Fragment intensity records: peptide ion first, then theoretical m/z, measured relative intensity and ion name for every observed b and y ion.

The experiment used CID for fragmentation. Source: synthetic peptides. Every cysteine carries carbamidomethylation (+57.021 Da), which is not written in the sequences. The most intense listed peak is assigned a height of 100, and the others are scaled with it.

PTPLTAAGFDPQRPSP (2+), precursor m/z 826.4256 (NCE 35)
296.160 1 b3
300.155 8 y3
409.245 4 b4
456.257 5 y4
472.235 1 y8^2
510.292 3 b5
536.265 1 y10^2
571.783 1 y11^2
581.329 6 b6
584.315 2 y5
622.307 2 y12^2
652.366 14 b7
676.852 10 b13^2
678.849 1 y13^2
681.368 100 y6
709.388 7 b8
725.378 3 b14^2
727.375 98 y14^2
768.894 39 b15^2
777.899 5 y15^2
796.395 23 y7
856.456 11 b9
943.463 16 y8
971.483 48 b10
1000.485 56 y9
1068.536 1 b11
1071.522 31 y10
1142.559 19 y11
1196.595 4 b12
1243.607 15 y12
1352.696 33 b13
1356.691 1 y13
1449.749 1 b14
1453.743 8 y14
1536.781 1 b15
1554.791 1 y15

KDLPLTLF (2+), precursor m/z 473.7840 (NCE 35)
166.086 35 y1
244.129 1 b2
279.170 19 y2
284.179 1 b5^2
334.703 1 b6^2
357.213 24 b3
380.218 8 y3
391.245 17 b7^2
454.266 1 b4
493.302 1 y4
567.350 12 b5
590.355 26 y5
668.398 28 b6
703.439 1 y6
781.482 100 b7
818.466 1 y7

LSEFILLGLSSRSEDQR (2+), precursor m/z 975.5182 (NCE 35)
303.178 17 y2
330.166 1 b3
418.204 1 y3
477.234 1 b4
539.268 1 y9^2
547.247 1 y4
567.779 1 y10^2
590.318 2 b5
624.321 1 y11^2
634.279 1 y5
680.863 1 y12^2
702.398 1 b13^2
703.403 1 b6
737.405 1 y13^2
766.920 1 b14^2
790.380 1 y6
810.939 6 y14^2
816.487 1 b7
824.433 1 b15^2
873.508 1 b8
875.460 1 y15^2
877.412 2 y7
888.462 1 b16^2
918.976 1 y16^2
964.444 1 y8
986.592 1 b9
1073.624 3 b10
1077.528 1 y9
1134.550 2 y10
1160.656 1 b11
1247.634 1 y11
1316.757 2 b12
1360.718 3 y12
1403.789 1 b13
1473.802 1 y13
1532.832 5 b14
1620.870 1 y14
1647.859 100 b15
1749.913 1 y15
1775.917 3 b16

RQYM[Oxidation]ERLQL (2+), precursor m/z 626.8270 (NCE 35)
260.160 1 y2
285.167 1 b2
329.698 1 y5^2
362.658 1 b5^2
373.245 1 y3
403.215 1 y6^2
440.708 1 b6^2
448.230 1 b3
497.250 1 b7^2
529.346 2 y4
548.776 1 y8^2
561.280 2 b8^2
595.266 100 b4
658.388 1 y5
724.308 1 b5
805.424 1 y6
880.409 1 b6
968.487 1 y7
993.493 1 b7
1096.546 1 y8

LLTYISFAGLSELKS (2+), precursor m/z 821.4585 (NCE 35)
234.145 3 y2
328.223 8 b3
347.229 11 y3
367.208 1 y7^2
476.261 23 y9^2
476.271 23 y4
491.286 19 b4
519.777 1 y10^2
563.304 47 y5
576.319 14 y11^2
604.370 38 b5
657.851 2 y12^2
676.388 15 y6
691.403 23 b6
708.374 14 y13^2
733.409 79 y7
764.917 3 y14^2
768.937 43 b14^2
804.446 50 y8
838.471 9 b7
909.508 32 b8
951.515 40 y9
966.529 13 b9
1038.547 100 y10
1079.614 37 b10
1151.631 32 y11
1166.646 24 b11
1295.688 14 b12
1314.694 14 y12
1408.772 66 b13
1415.742 24 y13
1536.867 1 b14

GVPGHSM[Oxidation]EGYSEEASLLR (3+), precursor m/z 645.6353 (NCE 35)
201.147 1 y3^2
254.150 1 b3
268.135 1 b6^2
280.182 1 y5^2
288.203 12 y2
311.171 1 b4
401.287 14 y3
406.174 1 b8^2
409.224 4 y7^2
434.685 3 b9^2
452.740 6 y8^2
488.319 35 y4
516.216 27 b10^2
534.272 3 y9^2
535.262 2 b6
559.356 49 y5
559.732 49 b11^2
624.253 37 b12^2
627.304 22 y11^2
682.298 3 b7
688.399 53 y6
688.775 53 b13^2
700.822 3 y12^2
724.293 32 b14^2
744.338 2 y13^2
767.809 14 b15^2
811.340 3 b8
812.867 4 y14^2
817.441 16 y7
824.351 18 b16^2
841.378 2 y15^2
868.362 3 b9
880.893 26 b17^2
889.904 100 y16^2
904.473 24 y8
939.439 1 y17^2
1031.425 10 b10
1067.537 2 y9
1118.457 2 b11
1124.558 1 y10
1247.500 1 b12
1253.601 1 y11

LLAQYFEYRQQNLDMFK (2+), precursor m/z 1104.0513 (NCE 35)
425.222 2 y3
426.271 4 b4
512.250 1 y8^2
540.249 5 y4
589.334 4 b5
590.301 4 y9^2
653.333 2 y5
736.354 4 y11^2
736.403 4 b6
767.376 5 y6
777.889 3 b12^2
809.888 5 y12^2
834.431 6 b13^2
865.445 10 b7
891.419 5 y13^2
891.944 5 b14^2
895.434 8 y7
955.449 9 y14^2
957.464 32 b15^2
990.967 22 y15^2
1023.493 10 y8
1028.509 19 b8
1030.999 100 b16^2
1047.509 24 y16^2
1179.594 11 y9
1184.610 18 b9
1312.668 15 b10
1342.657 12 y10
1440.727 27 b11
1471.700 9 y11
1554.770 13 b12
1618.768 8 y12
1667.854 23 b13
1781.832 5 y13
1782.881 9 b14
1909.890 1 y14
1913.921 2 b15

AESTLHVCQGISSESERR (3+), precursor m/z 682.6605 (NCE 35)
201.087 2 b2
274.151 2 y4^2
288.119 2 b3
320.158 1 b6^2
331.220 2 y2
382.188 1 y6^2
389.167 1 b4
425.704 2 y7^2
460.263 1 y3
482.246 1 y8^2
502.251 2 b5
510.757 4 y9^2
542.248 1 b10^2
547.295 3 y4
574.786 4 y10^2
598.790 3 b11^2
639.310 12 b6
642.306 4 b12^2
654.802 39 y11^2
685.822 1 b13^2
704.336 44 y12^2
738.378 5 b7
750.343 1 b14^2
772.865 100 y13^2
829.407 26 y14^2
850.401 3 y7
858.381 2 b16^2
923.447 54 y16^2
936.431 4 b17^2
987.969 1 y17^2
1020.507 1 y9
1026.467 1 b9
1083.489 1 b10
1148.565 1 y10
1196.573 1 b11
1283.605 1 b12
1370.637 1 b13
1407.665 1 y12
1499.679 1 b14
1586.712 1 b15
1715.754 1 b16

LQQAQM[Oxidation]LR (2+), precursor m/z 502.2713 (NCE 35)
175.119 3 y1
242.150 31 b2
282.152 1 y4^2
288.203 6 y2
317.671 1 y5^2
370.208 10 b3
381.700 4 y6^2
435.238 8 y3
441.246 6 b4
445.729 10 y7^2
563.297 16 y4
569.304 2 b5
634.334 33 y5
716.340 3 b6
762.393 100 y6
829.424 5 b7
890.451 1 y7

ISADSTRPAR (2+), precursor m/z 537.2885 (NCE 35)
175.119 6 y1
201.123 3 b2
272.160 1 b3
300.682 2 y5^2
343.209 21 y3
344.198 100 y6^2
366.188 1 b7^2
387.187 4 b4
401.712 6 y7^2
437.230 13 y8^2
474.219 3 b5
480.746 14 y9^2
499.310 3 y4
575.267 1 b6
600.358 1 y5
687.390 5 y6
731.368 15 b7
802.417 2 y7
828.421 1 b8
873.454 1 y8
899.458 15 b9
960.486 1 y9

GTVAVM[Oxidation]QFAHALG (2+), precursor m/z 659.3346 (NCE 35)
189.123 1 y2
258.145 1 b3
260.160 1 y3
308.166 1 y6^2
329.182 1 b4
372.195 1 y7^2
397.219 3 y4
428.250 1 b5
468.257 2 y5
495.247 1 y9^2
529.758 16 b10^2
565.277 69 b11^2
575.286 1 b6
580.300 2 y11^2
615.325 4 y6
621.819 100 b12^2
630.824 2 y12^2
703.344 1 b7
743.383 2 y7
850.413 2 b8
890.419 4 y8
921.450 3 b9
989.487 2 y9
1058.509 1 b10
1060.524 2 y10
1129.546 17 b11
1159.593 1 y11
1260.641 1 y12

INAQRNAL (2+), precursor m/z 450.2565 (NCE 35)
132.102 3 y1
203.139 4 y2
228.134 45 b2
237.145 1 y4^2
299.171 16 b3
301.174 1 y5^2
317.182 3 y3
336.693 5 y6^2
349.191 5 b6^2
384.709 81 b7^2
393.714 13 y7^2
427.230 17 b4
473.283 20 y4
583.331 8 b5
601.342 28 y5
672.379 100 y6
697.374 9 b6
768.411 14 b7
786.422 19 y7

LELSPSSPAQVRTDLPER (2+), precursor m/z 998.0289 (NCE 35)
304.162 1 y2
356.218 1 b3
401.214 4 y3
443.250 1 b4
514.298 55 y4
540.303 1 b5
557.304 1 y9^2
627.335 1 b6
629.325 1 y5
633.346 1 b12^2
641.349 2 y11^2
684.865 2 y12^2
714.367 1 b7
728.381 1 y13^2
730.373 2 y6
741.383 1 b14^2
776.908 6 y14^2
797.925 1 b15^2
811.420 2 b8
820.424 3 y15^2
876.966 30 y16^2
882.457 1 b9
886.474 1 y7
910.973 1 b17^2
941.487 1 y17^2
985.543 2 y8
1010.515 1 b10
1109.584 1 b11
1113.601 1 y9
1184.638 1 y10
1265.685 3 b12
1281.691 1 y11
1366.733 1 b13
1368.723 1 y12
1455.755 1 y13
1481.759 100 b14
1552.808 1 y14
1594.844 8 b15
1639.840 1 y15
1691.896 1 b16
1752.924 1 y16
1820.939 10 b17